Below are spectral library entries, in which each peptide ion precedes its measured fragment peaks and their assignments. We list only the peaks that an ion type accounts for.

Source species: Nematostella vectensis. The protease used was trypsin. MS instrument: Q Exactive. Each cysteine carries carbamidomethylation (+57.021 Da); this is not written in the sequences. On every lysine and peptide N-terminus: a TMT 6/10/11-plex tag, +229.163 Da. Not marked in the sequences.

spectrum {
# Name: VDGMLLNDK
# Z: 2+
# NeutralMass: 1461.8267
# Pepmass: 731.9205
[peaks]
"230.169","1.000" = cleaved tag | "301.242","0.154" = a1 | "329.237","0.152" = b1 | "376.274","0.551" = y1 | "444.264","0.370" = b2
"491.302","0.080" = y2 | "501.285","0.072" = b3 | "604.331","0.103" = a4 | "632.325","0.176" = b4 | "717.415","0.053" = a5
"718.427","0.124" = y4 | "745.411","0.174" = b5 | "831.510","0.082" = y5 | "858.492","0.128" = b6 | "972.535","0.057" = b7
"1019.573","0.197" = y7 | "1087.562","0.198" = b8 | "1134.599","0.128" = y8
}
Conf.: 99%

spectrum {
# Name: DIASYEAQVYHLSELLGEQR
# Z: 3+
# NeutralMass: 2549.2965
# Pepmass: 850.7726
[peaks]
"101.071","0.216" = immonium Q | "102.055","0.226" = immonium E | "110.071","1.000" = immonium H | "112.087","0.026" = immonium R-NH3 | "136.075","0.540" = immonium Y
"158.092","0.039" = y1-NH3 | "175.118","0.178" = y1 | "187.071","0.028" = internal GE | "200.102","0.191" = internal AQ | "200.139","0.028" = internal QV-CO
"223.154","0.131" = internal HL-CO | "228.134","0.028" = internal QV | "230.169","0.074" = cleaved tag | "251.149","0.147" = internal HL | "273.133","0.113" = internal YH-CO
"286.150","0.071" = y2-NH3 | "293.112","0.092" = internal YE | "301.128","0.181" = internal YH | "303.176","0.352" = y2 | "329.145","0.034" = internal EAQ
"345.196","0.149" = b1 | "380.143","0.035" = internal SYE | "400.197","0.036" = internal VYH | "414.212","0.058" = y3-H2O | "430.285","0.038" = a2
"458.280","0.101" = b2 | "472.214","0.033" = y4-NH3 | "529.317","0.186" = b3 | "598.338","0.117" = b4-H2O | "602.324","0.111" = y5
"616.348","0.338" = b4 | "715.407","0.164" = y6 | "751.417","0.055" = a5 | "761.400","0.191" = b5-H2O | "779.411","0.349" = b5
"880.458","0.048" = a6 | "908.453","0.802" = b6 | "913.470","0.028" = y8-H2O | "931.481","0.659" = y8 | "979.490","0.345" = b7
"1026.554","0.026" = y9-H2O | "1044.564","0.540" = y9 | "1079.552","0.055" = a8 | "1107.548","0.480" = b8 | "1163.617","0.048" = y10-H2O
"1181.623","0.468" = y10 | "1206.615","0.290" = b9 | "1344.686","0.275" = y11 | "1369.678","0.146" = b10 | "1443.753","0.068" = y12
"1478.743","0.037" = a11 | "1506.736","0.090" = b11 | "1619.821","0.046" = b12 | "1642.851","0.026" = y14 | "1706.851","0.036" = b13
"1835.895","0.051" = b14 | "1948.979","0.026" = b15
}
Conf.: 99%

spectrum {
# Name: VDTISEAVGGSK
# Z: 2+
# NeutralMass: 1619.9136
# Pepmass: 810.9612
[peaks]
"230.169","1.000" = cleaved tag | "301.242","0.171" = a1 | "329.237","0.199" = b1 | "376.274","0.254" = y1 | "444.264","0.450" = b2
"463.306","0.083" = y2 | "517.316","0.222" = a3 | "520.327","0.114" = y3 | "545.311","0.268" = b3 | "577.349","0.412" = y4
"630.400","0.079" = a4 | "658.395","0.168" = b4 | "676.416","0.166" = y5 | "745.427","0.104" = b5 | "747.453","0.197" = y6
"846.475","0.044" = a6 | "856.458","0.044" = b6-H2O | "874.468","0.205" = b6 | "876.494","0.086" = y7 | "945.506","0.262" = b7
"963.527","0.286" = y8 | "1044.574","0.171" = b8 | "1076.612","0.062" = y9 | "1101.596","0.055" = b9 | "1177.659","0.161" = y10
"1292.685","0.129" = y11
}
Conf.: 99%

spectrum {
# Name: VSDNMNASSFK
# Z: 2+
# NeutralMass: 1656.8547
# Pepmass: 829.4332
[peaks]
"120.080","0.031" = immonium F | "230.169","1.000" = cleaved tag | "301.242","0.238" = a1 | "329.237","0.239" = b1 | "376.274","0.290" = y1
"416.270","0.068" = b2 | "523.342","0.091" = y2 | "531.295","0.348" = b3 | "610.373","0.101" = y3 | "645.338","0.092" = b4
"697.405","0.108" = y4 | "748.387","0.030" = a5 | "768.444","0.069" = y5 | "776.377","0.062" = b5 | "882.483","0.049" = y6
"890.420","0.069" = b6 | "961.456","0.055" = b7 | "1013.527","0.028" = y7 | "1048.489","0.039" = b8 | "1127.568","0.074" = y8
"1329.629","0.039" = y10
}
Conf.: 99%